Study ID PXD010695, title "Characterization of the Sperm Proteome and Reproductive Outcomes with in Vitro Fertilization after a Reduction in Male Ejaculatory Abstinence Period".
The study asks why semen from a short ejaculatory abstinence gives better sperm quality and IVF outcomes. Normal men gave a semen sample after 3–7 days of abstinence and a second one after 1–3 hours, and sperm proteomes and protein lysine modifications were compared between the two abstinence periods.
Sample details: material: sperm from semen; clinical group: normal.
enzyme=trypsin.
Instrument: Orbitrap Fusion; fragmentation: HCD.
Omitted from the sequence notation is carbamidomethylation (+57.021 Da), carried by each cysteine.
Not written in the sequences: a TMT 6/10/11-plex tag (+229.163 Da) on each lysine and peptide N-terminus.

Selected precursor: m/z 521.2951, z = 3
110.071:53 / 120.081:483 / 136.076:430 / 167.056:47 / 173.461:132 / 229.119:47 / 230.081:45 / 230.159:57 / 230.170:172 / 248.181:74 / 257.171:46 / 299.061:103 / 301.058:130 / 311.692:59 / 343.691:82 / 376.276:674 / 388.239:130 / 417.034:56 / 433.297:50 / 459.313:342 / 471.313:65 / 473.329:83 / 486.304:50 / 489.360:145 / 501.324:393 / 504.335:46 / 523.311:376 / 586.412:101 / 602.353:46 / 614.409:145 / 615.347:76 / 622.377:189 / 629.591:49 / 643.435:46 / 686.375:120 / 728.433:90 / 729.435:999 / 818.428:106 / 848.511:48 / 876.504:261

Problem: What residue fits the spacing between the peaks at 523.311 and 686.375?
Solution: The interval measures 163.064 and matches tyrosine (Y), residue mass 163.063.

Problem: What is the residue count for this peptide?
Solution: 9 amino acid residues.

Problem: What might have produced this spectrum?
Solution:
- SALLDFYM(+15.99)K	99%

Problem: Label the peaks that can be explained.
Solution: 729.435 b5; 376.276 y1; 120.081 F immonium; 136.076 Y immonium; 501.324 b3; 523.311 y2; 459.313 y2-CH4SO; 876.504 b6; 622.377 y3-CH4SO; 230.170 cleaved tag; 614.409 b4; 388.239 b2; 686.375 y3; 586.412 a4; 473.329 a3; 343.691 y3²⁺; 311.692 y3-CH4SO²⁺; 848.511 a6; 229.119 int. LD

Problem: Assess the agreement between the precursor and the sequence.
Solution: The calculated value is m/z 521.2949, and the resulting error is +0.5 ppm.

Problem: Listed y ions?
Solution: y1, y2 and y3.

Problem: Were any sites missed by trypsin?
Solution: No missed sites.

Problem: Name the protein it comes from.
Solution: Stalled ribosome sensor GCN1 (GCN1, Q92616), residues 221 to 229.